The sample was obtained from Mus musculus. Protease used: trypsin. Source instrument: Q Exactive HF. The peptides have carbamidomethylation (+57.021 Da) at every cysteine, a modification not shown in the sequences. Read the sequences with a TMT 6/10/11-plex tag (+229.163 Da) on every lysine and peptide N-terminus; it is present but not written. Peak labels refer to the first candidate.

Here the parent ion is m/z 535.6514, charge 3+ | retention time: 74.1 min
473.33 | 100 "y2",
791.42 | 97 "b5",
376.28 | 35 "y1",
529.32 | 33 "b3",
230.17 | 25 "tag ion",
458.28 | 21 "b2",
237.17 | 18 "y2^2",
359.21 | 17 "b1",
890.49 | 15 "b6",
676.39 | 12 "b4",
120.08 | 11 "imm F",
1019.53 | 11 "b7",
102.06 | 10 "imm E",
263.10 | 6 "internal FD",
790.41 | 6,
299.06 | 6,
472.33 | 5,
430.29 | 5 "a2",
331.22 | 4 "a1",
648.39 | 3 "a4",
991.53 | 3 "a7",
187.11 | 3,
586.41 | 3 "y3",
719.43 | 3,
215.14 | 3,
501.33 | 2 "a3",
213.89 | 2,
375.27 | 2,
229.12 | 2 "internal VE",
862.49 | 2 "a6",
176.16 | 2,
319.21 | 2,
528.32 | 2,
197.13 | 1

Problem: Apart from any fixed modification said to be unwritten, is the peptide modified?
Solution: No reportable modification.

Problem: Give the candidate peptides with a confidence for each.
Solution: EVAFDVEIPK - high

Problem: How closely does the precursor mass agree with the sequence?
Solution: The error is +6.0 ppm, given a calculated m/z of 535.6482.